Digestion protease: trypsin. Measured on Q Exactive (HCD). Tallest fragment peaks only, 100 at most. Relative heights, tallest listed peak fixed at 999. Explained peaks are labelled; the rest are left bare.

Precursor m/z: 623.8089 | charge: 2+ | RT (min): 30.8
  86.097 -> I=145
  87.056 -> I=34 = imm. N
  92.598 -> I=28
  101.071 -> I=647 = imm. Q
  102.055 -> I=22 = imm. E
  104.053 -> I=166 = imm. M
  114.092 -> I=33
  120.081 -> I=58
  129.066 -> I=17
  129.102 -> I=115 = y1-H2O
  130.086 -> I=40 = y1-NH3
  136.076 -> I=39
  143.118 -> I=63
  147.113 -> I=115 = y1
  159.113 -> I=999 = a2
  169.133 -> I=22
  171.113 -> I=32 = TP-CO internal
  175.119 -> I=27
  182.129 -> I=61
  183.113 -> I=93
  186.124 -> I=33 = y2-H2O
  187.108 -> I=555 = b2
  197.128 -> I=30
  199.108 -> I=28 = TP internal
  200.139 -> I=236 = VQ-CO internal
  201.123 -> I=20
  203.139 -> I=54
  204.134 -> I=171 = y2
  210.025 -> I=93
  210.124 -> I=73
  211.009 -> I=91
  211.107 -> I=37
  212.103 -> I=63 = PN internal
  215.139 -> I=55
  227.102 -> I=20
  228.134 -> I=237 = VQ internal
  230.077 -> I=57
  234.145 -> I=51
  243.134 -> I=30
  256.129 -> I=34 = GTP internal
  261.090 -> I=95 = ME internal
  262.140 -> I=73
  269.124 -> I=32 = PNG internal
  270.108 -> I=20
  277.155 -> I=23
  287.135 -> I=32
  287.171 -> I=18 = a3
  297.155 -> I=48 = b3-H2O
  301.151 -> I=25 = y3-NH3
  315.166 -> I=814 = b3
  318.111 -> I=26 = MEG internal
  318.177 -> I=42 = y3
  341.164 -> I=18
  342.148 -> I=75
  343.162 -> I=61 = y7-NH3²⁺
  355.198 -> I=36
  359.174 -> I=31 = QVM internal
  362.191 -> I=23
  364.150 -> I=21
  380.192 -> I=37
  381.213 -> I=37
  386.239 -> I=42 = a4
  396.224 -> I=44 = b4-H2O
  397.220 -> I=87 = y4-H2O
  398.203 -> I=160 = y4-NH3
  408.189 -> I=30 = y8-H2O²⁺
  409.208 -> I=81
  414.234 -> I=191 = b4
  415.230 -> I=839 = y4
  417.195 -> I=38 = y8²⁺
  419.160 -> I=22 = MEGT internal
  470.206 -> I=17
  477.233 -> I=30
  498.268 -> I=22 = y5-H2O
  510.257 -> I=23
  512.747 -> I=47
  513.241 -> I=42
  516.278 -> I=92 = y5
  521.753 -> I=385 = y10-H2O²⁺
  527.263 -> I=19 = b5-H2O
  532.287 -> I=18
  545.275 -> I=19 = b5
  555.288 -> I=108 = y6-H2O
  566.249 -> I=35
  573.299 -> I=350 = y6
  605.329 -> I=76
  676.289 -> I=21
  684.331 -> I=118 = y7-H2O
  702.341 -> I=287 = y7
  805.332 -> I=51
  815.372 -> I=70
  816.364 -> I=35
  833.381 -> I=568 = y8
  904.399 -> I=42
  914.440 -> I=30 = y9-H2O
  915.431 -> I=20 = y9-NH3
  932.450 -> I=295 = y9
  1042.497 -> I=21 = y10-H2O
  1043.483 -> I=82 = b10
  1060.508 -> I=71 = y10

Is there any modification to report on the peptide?
No, nothing to report.

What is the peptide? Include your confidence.
SVQVMEGTPNGK
Est. probability: 0.99

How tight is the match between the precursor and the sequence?
Theoretical m/z = 623.8084, thus error = +0.7 ppm.

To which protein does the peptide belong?
Peroxiredoxin-5 (PLOB_00022057, A0ABN8NMZ8), residues 37 to 48.

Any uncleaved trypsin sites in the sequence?
No site was missed.